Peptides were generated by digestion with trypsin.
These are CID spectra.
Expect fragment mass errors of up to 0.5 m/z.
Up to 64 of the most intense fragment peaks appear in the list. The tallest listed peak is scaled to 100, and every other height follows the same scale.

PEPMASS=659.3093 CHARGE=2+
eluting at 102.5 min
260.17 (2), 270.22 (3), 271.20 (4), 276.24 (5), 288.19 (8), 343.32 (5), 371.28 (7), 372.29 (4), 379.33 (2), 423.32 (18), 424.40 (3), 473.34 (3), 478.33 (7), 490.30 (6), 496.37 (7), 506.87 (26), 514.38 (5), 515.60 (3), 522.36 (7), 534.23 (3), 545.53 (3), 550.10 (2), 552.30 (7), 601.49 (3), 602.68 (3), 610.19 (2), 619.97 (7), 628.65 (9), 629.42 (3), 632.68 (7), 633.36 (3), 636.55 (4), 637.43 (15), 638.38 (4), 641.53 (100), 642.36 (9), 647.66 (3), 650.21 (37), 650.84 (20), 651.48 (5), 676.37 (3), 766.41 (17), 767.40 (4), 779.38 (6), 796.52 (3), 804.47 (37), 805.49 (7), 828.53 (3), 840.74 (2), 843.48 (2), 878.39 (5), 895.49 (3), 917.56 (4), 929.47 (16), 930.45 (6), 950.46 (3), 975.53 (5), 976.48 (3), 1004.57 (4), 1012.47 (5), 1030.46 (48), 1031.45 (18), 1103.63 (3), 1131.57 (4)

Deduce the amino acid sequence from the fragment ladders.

A precursor at m/z 659.3093 with charge 2+ means a neutral mass of 1316.604 Da.

The y ladder begins at 19.018 (water plus a proton) and is read from the C-terminus:
y2 276.24: +257.22 = a mass that would fit A + W, or C(+57.02) + P, or E + K/Q, or R + T
y3 423.32: +147.08 = F
y4 522.36: +99.04 = V
y5 637.43: +115.07 = D
y6 766.41: +128.98 = E
y7 929.47: +163.06 = Y
y8 1030.46: +100.99 = T
y9 1131.57: +101.11 = T
Whole peptide (MH+) minus the last y ion: 186.04 = W

The b series goes from the N-terminus, and its starting value is a proton (1.007):
b2 288.19: +287.18 = a mass that would fit M + R, or T + W
b4 552.30: +264.11 = a mass that would fit T + Y
b? 895.49: +343.19 = an unresolved gap
Last b ion to whole peptide (MH+, less water): 404.11 = an unresolved gap

So far the sequence reads WTTYEDVF{257.22}, with masses in place of the unread parts.

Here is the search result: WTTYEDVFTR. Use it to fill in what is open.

TR weighs 257.149, for the gap of 257.22.
The whole peptide comes to 1316.604 Da, against 1316.604 measured.

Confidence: confident, 99%
Ion assignments: a2 at 260.17, b2-18 at 270.22, y2 at 276.24, b2 at 288.19, b3-18 at 371.28, y3 at 423.32, y3+i at 424.40, y8-18(2+) at 506.87, y4 at 522.36, b4-18 at 534.23, b4 at 552.30, y5 at 637.43, y5+i at 638.38, prec-18(2+) at 650.21, y6 at 766.41, y6+i at 767.40, b7 at 895.49, y7 at 929.47, y7+i at 930.45, y8-18 at 1012.47, y8 at 1030.46, y8+i at 1031.45, y9 at 1131.57